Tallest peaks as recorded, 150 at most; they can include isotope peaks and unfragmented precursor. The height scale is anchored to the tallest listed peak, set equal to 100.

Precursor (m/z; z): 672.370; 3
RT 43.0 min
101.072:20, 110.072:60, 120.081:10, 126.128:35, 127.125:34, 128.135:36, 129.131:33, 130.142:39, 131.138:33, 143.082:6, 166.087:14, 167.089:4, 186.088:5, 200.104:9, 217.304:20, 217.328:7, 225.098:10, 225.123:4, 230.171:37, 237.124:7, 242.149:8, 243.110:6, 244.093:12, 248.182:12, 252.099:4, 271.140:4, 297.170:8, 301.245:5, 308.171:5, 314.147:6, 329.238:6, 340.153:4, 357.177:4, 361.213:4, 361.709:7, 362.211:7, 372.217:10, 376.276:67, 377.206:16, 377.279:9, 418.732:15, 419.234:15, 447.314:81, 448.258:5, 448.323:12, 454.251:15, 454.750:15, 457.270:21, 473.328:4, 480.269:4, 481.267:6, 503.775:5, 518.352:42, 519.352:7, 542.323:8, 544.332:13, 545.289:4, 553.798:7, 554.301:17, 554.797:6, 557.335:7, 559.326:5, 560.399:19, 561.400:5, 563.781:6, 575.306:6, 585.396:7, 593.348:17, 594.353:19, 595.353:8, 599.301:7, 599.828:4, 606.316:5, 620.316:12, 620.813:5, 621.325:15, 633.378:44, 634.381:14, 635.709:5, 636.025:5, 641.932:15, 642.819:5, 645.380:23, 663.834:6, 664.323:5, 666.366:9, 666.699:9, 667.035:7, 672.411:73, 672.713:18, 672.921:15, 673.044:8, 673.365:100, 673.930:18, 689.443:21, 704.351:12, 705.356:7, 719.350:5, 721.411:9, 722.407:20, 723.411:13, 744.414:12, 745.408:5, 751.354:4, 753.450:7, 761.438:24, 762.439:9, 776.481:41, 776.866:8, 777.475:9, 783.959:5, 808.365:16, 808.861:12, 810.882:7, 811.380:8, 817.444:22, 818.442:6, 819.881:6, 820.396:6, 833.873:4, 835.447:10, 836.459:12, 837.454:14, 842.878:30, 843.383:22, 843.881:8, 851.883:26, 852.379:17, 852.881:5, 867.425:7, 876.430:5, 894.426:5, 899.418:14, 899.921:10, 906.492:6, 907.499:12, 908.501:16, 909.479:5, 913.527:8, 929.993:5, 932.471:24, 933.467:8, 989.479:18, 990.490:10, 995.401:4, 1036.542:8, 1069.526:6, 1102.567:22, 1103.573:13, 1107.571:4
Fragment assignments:
- y1, 376.276
- y2, 447.314
- y3, 560.399
- y4, 689.443
- y5, 776.481
- y6, 913.527
- y6++, 457.270
- y8++, 542.323
- y9++, 599.828
- b1, 329.238
- b3, 575.306
- b4, 704.351
- b5, 817.444
- b6, 932.471
- b7, 989.479
- b8, 1102.567
- b9++, 620.316
- b10++, 663.834
- y6-H2O++, 448.258
- b11-H2O++, 719.350
- a1, 301.245
- parent-H2O+++, 666.366
- internal-GLH, 308.171
- immonium H, 110.072
- cleaved tag, 230.171
- reporter, 126.128
- reporter, 127.125
- reporter, 128.135
- reporter, 129.131
- reporter, 130.142
- reporter, 131.138
- y1 13C, 377.279
- y3 13C, 561.400
- b9++ 13C, 620.813
- parent-H2O+++ 13C, 666.699
- parent-H2O+++ 13C2, 667.035
- b4 13C, 705.356
- b5 13C, 818.442
- b6 13C, 933.467
- b7 13C, 990.490
- b8 13C, 1103.573
Putative peptide: [TMT6plex]-VMDELN[Deamidated]GLHSELAK[TMT6plex]
Match probability: 0.99
Molecular formula: C82[13C]8H149N19[15N]2O28S
Monoisotopic mass: 2014.0811 Da
Explained intensity: 39%
Bond coverage: 12 of 13
Source protein: DCC-interacting protein 13-beta (Appl2, B4F779)
Location: 92-105
Species: Rattus norvegicus
Observed mass: 2014.088 Da

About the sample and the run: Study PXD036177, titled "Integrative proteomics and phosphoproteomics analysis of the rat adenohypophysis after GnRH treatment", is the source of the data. Organism of origin: Rattus norvegicus. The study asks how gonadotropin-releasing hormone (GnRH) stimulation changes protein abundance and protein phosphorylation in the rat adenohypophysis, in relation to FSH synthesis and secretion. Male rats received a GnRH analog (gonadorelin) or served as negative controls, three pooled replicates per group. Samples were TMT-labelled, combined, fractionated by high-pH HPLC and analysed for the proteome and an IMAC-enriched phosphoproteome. Experimental condition: material: adenohypophysis; multiplexed conditions: negative control and GnRH (gonadorelin) treated. Digestion of the proteins employed trypsin. Tandem mass spectra were obtained on Q Exactive HF by means of HCD fragmentation.